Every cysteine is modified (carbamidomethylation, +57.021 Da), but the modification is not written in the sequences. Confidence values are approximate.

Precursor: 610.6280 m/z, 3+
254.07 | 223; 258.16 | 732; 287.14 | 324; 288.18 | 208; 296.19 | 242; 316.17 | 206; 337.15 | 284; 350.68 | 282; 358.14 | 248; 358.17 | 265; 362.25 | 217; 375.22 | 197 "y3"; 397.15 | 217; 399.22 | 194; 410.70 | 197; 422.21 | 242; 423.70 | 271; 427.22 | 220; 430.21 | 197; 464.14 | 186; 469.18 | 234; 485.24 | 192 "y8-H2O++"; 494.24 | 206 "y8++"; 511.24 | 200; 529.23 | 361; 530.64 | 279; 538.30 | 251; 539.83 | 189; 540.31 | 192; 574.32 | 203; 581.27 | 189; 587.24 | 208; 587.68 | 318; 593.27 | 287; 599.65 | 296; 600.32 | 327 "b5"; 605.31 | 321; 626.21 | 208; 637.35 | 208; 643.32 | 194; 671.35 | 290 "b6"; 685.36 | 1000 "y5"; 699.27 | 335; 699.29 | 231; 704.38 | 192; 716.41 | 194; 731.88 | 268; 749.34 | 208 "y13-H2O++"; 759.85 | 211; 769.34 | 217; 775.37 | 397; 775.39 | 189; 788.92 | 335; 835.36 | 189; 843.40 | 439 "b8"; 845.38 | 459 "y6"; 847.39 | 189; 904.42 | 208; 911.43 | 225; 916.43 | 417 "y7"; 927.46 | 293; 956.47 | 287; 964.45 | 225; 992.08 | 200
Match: SNIWVAGDAACFYDIK (90%)
Modifications: only the fixed ones | Calculated mass: 1828.8454 Da | Error: +9.1 ppm | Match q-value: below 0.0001 | Observed mass: 1828.862 Da | Order taken from the database: S1-V5, G7-D8, F12-Y13, D14-K16

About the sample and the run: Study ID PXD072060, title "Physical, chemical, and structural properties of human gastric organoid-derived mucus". The study's record names Homo sapiens and Sus scrofa domesticus. Protein digestion was performed with trypsin. The mass spectrometer used for acquisition was Bruker Daltonics timsTOF series.